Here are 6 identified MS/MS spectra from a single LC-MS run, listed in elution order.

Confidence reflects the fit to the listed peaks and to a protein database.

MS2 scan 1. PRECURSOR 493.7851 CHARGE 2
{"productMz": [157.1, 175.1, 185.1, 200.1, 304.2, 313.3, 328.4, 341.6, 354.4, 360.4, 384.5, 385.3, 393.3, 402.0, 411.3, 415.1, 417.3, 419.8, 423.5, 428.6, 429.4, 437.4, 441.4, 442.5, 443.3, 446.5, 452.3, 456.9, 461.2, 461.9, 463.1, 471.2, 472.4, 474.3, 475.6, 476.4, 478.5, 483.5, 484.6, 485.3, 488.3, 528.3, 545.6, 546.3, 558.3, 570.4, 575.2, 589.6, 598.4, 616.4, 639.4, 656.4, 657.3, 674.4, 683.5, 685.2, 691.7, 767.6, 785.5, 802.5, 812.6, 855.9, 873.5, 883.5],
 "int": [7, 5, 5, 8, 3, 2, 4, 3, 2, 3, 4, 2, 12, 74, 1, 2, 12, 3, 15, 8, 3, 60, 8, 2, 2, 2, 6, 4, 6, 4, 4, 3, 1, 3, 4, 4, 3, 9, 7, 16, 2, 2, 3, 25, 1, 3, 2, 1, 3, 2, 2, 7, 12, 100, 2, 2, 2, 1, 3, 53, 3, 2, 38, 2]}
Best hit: IAKQEIER
Estimated confidence: near certain
Close rivals: none
Bonds covered: 7 of 7
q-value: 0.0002
Observed mass: 985.556 Da
Residues whose order the peaks leave open: none
Peak annotations: 674.4 y5; 402.0 y6^2; 437.4 y7^2; 802.5 y6; 873.5 y7; 546.3 y4; 417.3 y3; 657.3 y5-17; 441.4 b4; 656.4 y5-18; 185.1 b2; 175.1 y1; 570.4 b5; 812.6 b7; 304.2 y2; 785.5 y6-17; 313.3 b3; 683.5 b6; 528.3 y4-18; 442.5 b4 M+1

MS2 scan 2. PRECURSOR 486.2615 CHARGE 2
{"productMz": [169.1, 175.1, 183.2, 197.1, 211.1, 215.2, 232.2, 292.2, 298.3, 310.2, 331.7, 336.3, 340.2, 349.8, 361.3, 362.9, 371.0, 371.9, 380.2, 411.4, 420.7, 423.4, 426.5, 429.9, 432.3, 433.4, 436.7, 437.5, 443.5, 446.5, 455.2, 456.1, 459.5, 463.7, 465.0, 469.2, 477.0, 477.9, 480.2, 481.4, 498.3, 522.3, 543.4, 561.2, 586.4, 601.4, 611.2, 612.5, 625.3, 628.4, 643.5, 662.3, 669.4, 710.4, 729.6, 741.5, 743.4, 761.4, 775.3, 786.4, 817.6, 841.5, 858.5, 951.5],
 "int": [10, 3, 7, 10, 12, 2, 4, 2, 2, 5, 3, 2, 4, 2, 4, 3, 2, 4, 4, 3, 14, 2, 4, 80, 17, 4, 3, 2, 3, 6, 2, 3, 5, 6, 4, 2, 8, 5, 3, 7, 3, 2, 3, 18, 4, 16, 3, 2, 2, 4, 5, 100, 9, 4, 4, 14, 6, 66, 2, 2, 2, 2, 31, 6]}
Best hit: LPVTEAEGR
Estimated confidence: near certain
Close rivals: none
Bonds covered: 8 of 8
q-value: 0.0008
Observed mass: 970.508 Da
Residues whose order the peaks leave open: none
Peak annotations: 662.3 y6; 429.9 y8^2; 761.4 y7; 858.5 y8; 561.2 y5; 432.3 y4; 420.7 y8-18^2; 211.1 b2; 477.0 parent-18^2; 183.2 a2; 743.4 y7-18; 310.2 b3; 433.4 y4 M+1; 361.3 y3; 232.2 y2; 175.1 y1; 411.4 b4; 331.7 y6^2; 292.2 b3-18; 215.2 y2-17; 841.5 y8-17; 522.3 b5-18

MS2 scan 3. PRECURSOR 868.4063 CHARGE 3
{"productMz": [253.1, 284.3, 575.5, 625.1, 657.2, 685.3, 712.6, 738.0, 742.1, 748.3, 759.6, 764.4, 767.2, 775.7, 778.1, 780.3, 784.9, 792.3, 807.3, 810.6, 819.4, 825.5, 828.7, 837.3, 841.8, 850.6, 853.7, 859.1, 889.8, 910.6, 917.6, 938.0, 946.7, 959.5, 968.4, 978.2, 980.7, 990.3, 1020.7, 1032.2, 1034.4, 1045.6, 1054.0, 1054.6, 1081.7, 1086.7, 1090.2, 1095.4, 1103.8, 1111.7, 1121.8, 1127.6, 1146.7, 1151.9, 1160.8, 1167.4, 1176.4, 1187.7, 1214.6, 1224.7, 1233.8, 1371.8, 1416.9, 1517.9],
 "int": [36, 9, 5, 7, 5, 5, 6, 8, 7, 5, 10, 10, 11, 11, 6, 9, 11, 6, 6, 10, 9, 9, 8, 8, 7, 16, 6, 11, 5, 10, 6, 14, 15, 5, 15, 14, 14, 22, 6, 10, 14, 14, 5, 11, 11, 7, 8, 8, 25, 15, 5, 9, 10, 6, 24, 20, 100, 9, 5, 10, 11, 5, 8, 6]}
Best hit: HDPFQSGGMETPSHDRVEAGAIHK
Estimated confidence: near certain
Close rivals: none
Bonds covered: 13 of 23
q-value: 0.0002
Observed mass: 2602.197 Da
Residues whose order the peaks leave open: M9-E10, P12-S13, H14-D15, R16-A21, H23-K24
Peak annotations: 1176.4 y22^2; 253.1 b2; 1103.8 b21^2; 1160.8 b22^2; 990.3 y19^2; 946.7 y18^2; 980.7 y9; 1233.8 y23^2; 1224.7 y23-18^2; 759.6 y14^2; 1127.6 y21^2; 1187.7 b11; 284.3 y2; 1416.9 y13; 625.1 b5; 807.3 y8-17; 1517.9 y14; 1214.6 y11-18; 1054.0 y20^2; 1371.8 b13; 889.8 y16^2

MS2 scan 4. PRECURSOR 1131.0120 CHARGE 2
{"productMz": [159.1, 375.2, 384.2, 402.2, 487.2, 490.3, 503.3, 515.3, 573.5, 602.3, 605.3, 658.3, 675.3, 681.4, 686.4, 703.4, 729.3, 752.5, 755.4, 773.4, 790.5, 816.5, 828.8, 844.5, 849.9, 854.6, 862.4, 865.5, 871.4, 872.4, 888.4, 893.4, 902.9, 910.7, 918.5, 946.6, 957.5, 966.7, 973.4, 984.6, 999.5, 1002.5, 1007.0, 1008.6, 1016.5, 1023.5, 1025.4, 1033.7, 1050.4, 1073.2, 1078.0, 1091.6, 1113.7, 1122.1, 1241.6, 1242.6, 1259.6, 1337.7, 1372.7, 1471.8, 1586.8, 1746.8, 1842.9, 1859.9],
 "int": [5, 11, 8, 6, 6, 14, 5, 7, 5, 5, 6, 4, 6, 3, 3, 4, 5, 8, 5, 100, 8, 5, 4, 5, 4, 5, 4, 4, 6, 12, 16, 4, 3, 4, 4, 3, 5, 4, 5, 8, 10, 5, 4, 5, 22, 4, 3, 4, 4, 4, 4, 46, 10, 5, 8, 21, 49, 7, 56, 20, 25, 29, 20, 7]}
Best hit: WTNLC(cam)DVIQDQDPADDTVR
Estimated confidence: near certain
Close rivals: none
Bonds covered: 12 of 18
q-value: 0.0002
Observed mass: 2260.009 Da
Residues whose order the peaks leave open: W1-N3, Q9-D10, P13-A14, T17-R19
Peak annotations: 773.4 y7; 1372.7 y12; 1259.6 y11; 1746.8 y15; 1586.8 y14; 1016.5 y9; 1242.6 y11-17; 1471.8 y13; 1842.9 y16-17; 888.4 y8; 490.3 y4; 872.4 b7-17; 375.2 y3; 999.5 y9-17; 1113.7 b9-17 or y10-18; 790.5 b6; 984.6 b8-18; 384.2 b3-18; 1241.6 y11-18; 1859.9 y16; 515.3 b4; 605.3 y5; 402.2 b3; 487.2 a4; 675.3 b5; 1122.1 parent-18^2; 1002.5 b8; 755.4 y7-18; 658.3 b5-17

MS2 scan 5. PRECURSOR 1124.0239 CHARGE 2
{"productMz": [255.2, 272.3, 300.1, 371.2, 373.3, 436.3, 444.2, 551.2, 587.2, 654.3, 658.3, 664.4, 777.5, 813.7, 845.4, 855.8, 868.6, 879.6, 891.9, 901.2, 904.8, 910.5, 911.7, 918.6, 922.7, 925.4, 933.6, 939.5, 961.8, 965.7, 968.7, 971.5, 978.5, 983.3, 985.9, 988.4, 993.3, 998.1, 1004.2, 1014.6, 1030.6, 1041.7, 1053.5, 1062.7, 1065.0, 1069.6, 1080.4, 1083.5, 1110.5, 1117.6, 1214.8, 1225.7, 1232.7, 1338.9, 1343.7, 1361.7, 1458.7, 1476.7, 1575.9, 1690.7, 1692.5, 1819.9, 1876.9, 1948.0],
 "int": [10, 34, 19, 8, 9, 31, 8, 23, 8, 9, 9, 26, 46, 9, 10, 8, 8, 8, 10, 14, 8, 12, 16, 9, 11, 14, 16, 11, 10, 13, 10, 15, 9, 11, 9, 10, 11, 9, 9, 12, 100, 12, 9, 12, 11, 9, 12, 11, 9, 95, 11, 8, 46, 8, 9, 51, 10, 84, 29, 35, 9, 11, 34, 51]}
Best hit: WIAGEDVDEDSPGVLLDSSSR
Estimated confidence: near certain
Close rivals: none
Bonds covered: 15 of 20
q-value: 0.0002
Observed mass: 2246.033 Da
Residues whose order the peaks leave open: W1-I2, G13-V14, S18-R21
Peak annotations: 1030.6 y10; 1117.6 y11; 1476.7 y14; 1948.0 y19; 1361.7 y13; 1232.7 y12; 777.5 y7; 1690.7 y16; 1876.9 y18; 272.3 a2; 436.3 y4; 1575.9 y15; 664.4 y6; 551.2 y5; 300.1 b2; 933.6 y9; 965.7 y19-18^2; 910.5 y17^2; 1819.9 y17; 1458.7 y14-18; 654.3 b6-18; 1343.7 y13-18 or a13; 371.2 b3

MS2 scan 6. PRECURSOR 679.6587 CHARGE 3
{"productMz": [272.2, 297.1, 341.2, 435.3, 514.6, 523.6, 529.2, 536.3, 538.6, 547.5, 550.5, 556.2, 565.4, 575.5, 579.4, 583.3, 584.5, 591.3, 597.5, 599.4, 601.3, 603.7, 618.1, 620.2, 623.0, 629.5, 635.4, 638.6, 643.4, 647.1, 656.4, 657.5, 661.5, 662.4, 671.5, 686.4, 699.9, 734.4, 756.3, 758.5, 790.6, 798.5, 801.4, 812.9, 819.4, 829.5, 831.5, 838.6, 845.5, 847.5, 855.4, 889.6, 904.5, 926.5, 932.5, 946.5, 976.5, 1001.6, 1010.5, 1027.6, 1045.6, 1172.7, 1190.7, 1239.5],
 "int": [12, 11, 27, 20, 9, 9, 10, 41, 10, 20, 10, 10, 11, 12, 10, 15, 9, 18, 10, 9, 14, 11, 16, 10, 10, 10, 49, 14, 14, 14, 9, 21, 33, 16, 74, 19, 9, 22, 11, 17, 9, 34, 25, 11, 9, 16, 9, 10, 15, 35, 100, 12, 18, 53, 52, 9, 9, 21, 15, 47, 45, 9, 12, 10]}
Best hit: AM(ox)SLAEDLYTAGYVTYPR
Estimated confidence: near certain
Close rivals: none
Bonds covered: 10 of 17
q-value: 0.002
Observed mass: 2035.954 Da
Residues whose order the peaks leave open: A1-D7, P17-R18
Peak annotations: 855.4 y7; 926.5 y8; 635.4 y5; 1027.6 y9; 536.3 y4; 847.5 b8; 798.5 y6; 734.4 b7; 435.3 y3; 547.5 b10-18^2; 829.5 b8-18; 1010.5 b9; 601.3 b6-18; 1190.7 y10; 272.2 y2; 1239.5 b12; 819.4 a8; 514.6 y9^2; 1172.7 y10-18

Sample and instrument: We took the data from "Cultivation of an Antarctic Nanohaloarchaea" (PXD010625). The sample: run type: fraction series; organism: Candidatus Nanohaloarchaeum antarcticus with Halorubrum lacusprofundi (enrichment co-culture); material: cells (whole cell protein extract); extract: SDS-PAGE gel slice, in-gel trypsin digest; fraction: gel slice 95-175 kDa. Enzyme used for proteolysis: trypsin. The instrument used was Orbitrap Fusion Lumos. Fragment m/z values are accurate only to about 0.5.